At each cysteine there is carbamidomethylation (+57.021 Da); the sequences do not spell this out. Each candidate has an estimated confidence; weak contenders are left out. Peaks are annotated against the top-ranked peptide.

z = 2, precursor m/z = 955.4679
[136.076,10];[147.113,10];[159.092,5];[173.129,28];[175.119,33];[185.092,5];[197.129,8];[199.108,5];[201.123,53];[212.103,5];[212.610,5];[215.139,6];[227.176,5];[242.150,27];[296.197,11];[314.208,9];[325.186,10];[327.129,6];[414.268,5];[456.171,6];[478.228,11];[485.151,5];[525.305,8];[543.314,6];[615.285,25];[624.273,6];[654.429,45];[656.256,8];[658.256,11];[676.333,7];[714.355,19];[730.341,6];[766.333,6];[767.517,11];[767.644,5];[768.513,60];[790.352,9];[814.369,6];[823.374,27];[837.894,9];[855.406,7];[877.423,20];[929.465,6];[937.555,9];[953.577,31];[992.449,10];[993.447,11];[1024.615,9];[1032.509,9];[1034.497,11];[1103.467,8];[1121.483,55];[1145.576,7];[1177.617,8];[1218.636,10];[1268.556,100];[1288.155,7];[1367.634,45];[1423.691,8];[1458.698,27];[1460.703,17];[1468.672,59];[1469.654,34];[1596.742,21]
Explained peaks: 136.076 (Y immonium) | 173.129 (a(2)) | 175.119 (y(1)) | 201.123 (b(2)) | 242.150 (internal LQ) | 296.197 (b(3)-H2O) | 314.208 (b(3)) | 478.228 (y(4)) | 525.305 (b(5)-H2O) | 543.314 (b(5)) | 615.285 (y(5)) | 714.355 (y(6)) | 790.352 (y(13)-NH3^2) | 855.406 (y(14)^2) | 877.423 (y(7)) | 992.449 (y(8)) | 993.447 (y(8) isotope) | 1103.467 (y(9)-H2O) | 1121.483 (y(9)) | 1268.556 (y(10)) | 1367.634 (y(11)) | 1468.672 (y(12)) | 1596.742 (y(13))
Sequence: TVLQTVFEDYVHSSER [very strong]
Chemical formula: C84H128N22O29
Mass error: -0.3 ppm
Share of listed intensity explained: 55%
Cleavages seen: 12 of 15
Protein match: ATP-dependent DNA helicase DDX31 (DDX31, Q9H8H2)
Taxon: Homo sapiens
Observed mass: 1908.921 Da

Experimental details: The sample analysed here came from Homo sapiens. Recorded for this sample: run type: fraction series; strain: Hep3B; material: cells; health: hepatocellular carcinoma; method: Q Exactive, data-dependent LC-MS/MS; fraction: fraction 9. Fragmentation used: HCD.